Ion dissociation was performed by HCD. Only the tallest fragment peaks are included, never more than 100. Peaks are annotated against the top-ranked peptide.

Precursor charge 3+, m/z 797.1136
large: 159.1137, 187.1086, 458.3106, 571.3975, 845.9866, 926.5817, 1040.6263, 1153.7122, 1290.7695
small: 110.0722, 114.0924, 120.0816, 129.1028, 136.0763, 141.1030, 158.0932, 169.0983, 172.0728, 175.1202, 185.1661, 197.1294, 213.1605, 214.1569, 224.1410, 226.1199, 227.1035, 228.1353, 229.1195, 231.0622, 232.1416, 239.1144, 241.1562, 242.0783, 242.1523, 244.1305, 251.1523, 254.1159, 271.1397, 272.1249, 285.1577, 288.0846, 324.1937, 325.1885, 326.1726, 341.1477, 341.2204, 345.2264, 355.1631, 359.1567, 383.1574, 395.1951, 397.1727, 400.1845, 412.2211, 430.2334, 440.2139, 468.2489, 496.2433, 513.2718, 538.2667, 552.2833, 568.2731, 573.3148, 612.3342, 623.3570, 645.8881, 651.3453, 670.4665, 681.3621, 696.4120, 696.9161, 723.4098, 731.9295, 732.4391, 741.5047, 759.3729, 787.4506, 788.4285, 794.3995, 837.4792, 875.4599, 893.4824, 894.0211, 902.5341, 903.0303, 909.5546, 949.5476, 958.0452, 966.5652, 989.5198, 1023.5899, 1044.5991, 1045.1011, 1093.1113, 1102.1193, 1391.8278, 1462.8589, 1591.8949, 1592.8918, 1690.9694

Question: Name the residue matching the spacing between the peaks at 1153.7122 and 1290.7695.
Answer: Subtraction gives 137.0573, which matches the residue mass of histidine (H) (137.0589).

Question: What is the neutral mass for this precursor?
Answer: 2388.319 Da, where the mass equals 3 times (m/z − 1.00728).

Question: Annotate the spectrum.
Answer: 175.12 y1 +R, 232.14 y2 +G, 345.23 y3 +L, 458.31 y4 +L, 571.40 y5 +I, 670.47 y6 +V, 741.50 y7 +A, 926.58 y9 +QG, 1040.63 y10 +N, 1153.71 y11 +L, 1290.77 y12 +H, 645.89 y12^2+, 1391.83 y13 +T, 696.41 y13^2+, 1462.86 y14 +A, 731.93 y14^2+, 1591.89 y15 +E, 1690.97 y16 +V, 845.99 y16^2+, 902.53 y17^2+ +I, 966.57 y18^2+ +Q, 1044.60 y20^2+ +GV, 1102.12 y21^2+ +N(deam), 187.11 b2 +SV, 359.16 b4 +N(deam)G, 158.09 y1-NH3, 909.55 y9-NH3, 1023.59 y10-NH3, 787.45 y15-H2O^2+, 837.48 y16-NH3^2+, 894.02 y17-NH3^2+, 958.05 y18-NH3^2+, 1093.11 y21-H2O^2+, 169.10 b2-H2O, 341.15 b4-H2O, 440.21 b5-H2O, 568.27 b6-H2O, 681.36 b7-H2O, 159.11 a2, 185.17 IV-CO internal, 213.16 IV internal, 214.16 QI-CO internal, 228.14 VQ internal, 229.12 VE internal, 239.11 TH internal, 242.15 QI internal, 251.15 HL internal, 272.12 VN(deam)G internal, 285.16 GVQ internal, 341.22 VQI internal, 400.18 N(deam)GVQ internal, 110.07 imm. H, 696.92 y13^2+ M+1, 903.03 y17^2+ M+1, 1045.10 y20^2+ M+1, 1592.89 y15 M+1

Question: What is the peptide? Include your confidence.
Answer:
1. SVN(deam)GVQIVEATHLNQGAVILLGR | high, 99%